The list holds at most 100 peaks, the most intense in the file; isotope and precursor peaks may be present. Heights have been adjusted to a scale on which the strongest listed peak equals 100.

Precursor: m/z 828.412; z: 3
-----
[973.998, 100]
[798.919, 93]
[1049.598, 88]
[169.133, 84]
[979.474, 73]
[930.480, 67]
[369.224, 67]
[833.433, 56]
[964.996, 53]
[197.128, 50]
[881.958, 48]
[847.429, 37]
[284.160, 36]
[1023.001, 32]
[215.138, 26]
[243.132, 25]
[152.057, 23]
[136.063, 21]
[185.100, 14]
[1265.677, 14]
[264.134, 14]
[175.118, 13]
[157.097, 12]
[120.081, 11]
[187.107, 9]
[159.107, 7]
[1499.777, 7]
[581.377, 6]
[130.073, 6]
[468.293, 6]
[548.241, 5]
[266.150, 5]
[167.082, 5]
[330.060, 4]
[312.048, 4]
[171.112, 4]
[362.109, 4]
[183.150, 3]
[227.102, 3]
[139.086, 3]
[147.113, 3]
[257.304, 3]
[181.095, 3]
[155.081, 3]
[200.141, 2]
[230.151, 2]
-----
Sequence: LEPVSPPS[+79.9663]PPHTDPELELVPPR
Conf.: secure, 99%
PTMs: phosphorylation on S8; Formula: C109H172N27O37P; Calculated monoisotopic mass: 2482.2145 Da; Intensity explained: 79%; Bond coverage: 11 of 21; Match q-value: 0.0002; Neutral mass: 2482.214 Da
Annotated peaks:
169.133	internal PV-CO
175.118	y_1
187.107	internal VS
197.128	internal PV
215.138	a_2
227.102	internal EP
243.132	b_2
266.150	internal PVS-H2O
284.160	internal PVS
362.109	internal PPS[+79.9663]
369.224	y_3
468.293	y_4
581.377	y_5
798.919	y_14(2+)
833.433	y_15-H3PO4(2+)
881.958	y_16-H3PO4(2+)
930.480	y_17-H3PO4(2+)
973.998	y_18-H3PO4(2+)
979.474	y_17(2+)
1023.001	y_18(2+)
1049.598	y_9
1265.677	y_11
1499.777	y_13

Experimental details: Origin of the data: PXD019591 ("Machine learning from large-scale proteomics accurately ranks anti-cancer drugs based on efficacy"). The sample was sourced from Homo sapiens. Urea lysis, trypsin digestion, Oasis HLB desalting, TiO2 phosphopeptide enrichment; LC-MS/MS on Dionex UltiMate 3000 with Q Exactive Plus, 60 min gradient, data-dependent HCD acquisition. Recorded for this sample: material: cancer cell line. Enzyme used for proteolysis: trypsin. Tandem mass spectra were obtained on Q Exactive Plus.